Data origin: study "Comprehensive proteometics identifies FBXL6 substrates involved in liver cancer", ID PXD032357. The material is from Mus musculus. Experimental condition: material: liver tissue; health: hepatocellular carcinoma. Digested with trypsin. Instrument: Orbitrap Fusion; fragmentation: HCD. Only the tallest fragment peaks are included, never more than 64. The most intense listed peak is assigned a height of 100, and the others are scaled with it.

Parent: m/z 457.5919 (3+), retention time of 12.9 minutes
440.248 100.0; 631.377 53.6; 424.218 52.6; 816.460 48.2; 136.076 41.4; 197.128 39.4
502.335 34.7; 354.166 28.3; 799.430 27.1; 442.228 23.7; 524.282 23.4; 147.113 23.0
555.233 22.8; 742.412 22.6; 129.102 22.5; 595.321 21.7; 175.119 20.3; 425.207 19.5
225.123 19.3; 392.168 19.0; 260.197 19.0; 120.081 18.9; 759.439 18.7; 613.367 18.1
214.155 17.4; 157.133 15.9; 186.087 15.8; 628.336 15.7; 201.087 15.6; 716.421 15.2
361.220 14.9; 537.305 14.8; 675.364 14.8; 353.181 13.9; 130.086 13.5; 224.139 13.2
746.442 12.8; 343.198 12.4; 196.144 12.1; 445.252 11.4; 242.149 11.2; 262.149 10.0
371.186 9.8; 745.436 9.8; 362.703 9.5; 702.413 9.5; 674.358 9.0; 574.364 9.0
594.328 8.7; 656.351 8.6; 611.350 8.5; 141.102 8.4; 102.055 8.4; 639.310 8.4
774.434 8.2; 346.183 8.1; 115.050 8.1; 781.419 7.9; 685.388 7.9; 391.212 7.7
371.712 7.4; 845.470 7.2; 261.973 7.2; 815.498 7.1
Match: QLEALGQEK[+114.0429]LK
Assignment confidence: 99%
PTMs: a diglycine remnant of ubiquitin on K9; Monoisotopic mass: 1369.7565 Da; Explained intensity: 51%; Bond coverage: 9 of 10; Species: Mus musculus; Neutral mass: 1369.754 Da; Residues the ladder does not order: Q1-L2
Interpreted peaks: 147.113 (y1+), 260.197 (y2+), 502.335 (y3+), 631.377 (y4+), 759.439 (y5+), 816.460 (y6+), 242.149 (b2+), 371.186 (b3+), 442.228 (b4+), 129.102 (y1-H2O+), 130.086 (y1-NH3+), 613.367 (y4-H2O+), 742.412 (y5-NH3+), 371.712 (y5-NH3++), 799.430 (y6-NH3+), 224.139 (b2-H2O+), 225.123 (b2-NH3+), 353.181 (b3-H2O+), 354.166 (b3-NH3+), 424.218 (b4-H2O+), 425.207 (b4-NH3+), 537.305 (b5-H2O+), 594.328 (b6-H2O+), 214.155 (a2+), 343.198 (a3+), 186.087 (int(GQ)), 201.087 (int(EA)), 102.055 (imm. E)